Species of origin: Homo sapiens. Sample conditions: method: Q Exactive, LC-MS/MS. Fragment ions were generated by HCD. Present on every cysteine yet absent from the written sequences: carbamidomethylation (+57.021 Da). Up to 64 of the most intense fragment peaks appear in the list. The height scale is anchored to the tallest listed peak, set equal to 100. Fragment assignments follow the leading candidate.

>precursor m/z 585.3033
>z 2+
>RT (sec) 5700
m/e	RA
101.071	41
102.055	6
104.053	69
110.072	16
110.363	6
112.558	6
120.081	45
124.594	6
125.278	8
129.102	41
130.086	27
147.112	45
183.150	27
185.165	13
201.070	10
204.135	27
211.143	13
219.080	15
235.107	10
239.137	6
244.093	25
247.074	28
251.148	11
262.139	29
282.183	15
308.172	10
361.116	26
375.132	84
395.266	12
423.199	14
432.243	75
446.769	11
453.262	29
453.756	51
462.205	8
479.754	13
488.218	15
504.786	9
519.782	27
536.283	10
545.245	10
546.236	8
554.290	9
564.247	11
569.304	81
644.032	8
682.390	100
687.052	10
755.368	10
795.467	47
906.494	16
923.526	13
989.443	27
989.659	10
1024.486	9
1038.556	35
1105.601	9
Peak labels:
imm(Q): 101.071
imm(M): 104.053
imm(H): 110.072
y(1)-H2O: 129.102
y(1)-NH3: 130.086
y(1): 147.112
a(2): 219.080
int. DQ: 244.093
b(2): 247.074
int. LH: 251.148
y(2): 262.139
int. LHG: 308.172
b(3): 375.132
int. HGLD: 423.199
y(4): 432.243
y(8)-H2O^2+: 453.262
y(8)-NH3^2+: 453.756
b(4): 488.218
y(9)^2+: 519.782
y(5): 569.304
y(6): 682.390
y(7): 795.467
y(8)-NH3: 906.494
y(8): 923.526
y(9): 1038.556
Hits:
  MDQILHGLDK (confidence 99%)
Mods: none
Elemental formula: C50H84N14O16S
Calculated monoisotopic mass: 1168.5910 Da
Precursor mass error: +0.9 ppm
Explained intensity: 70%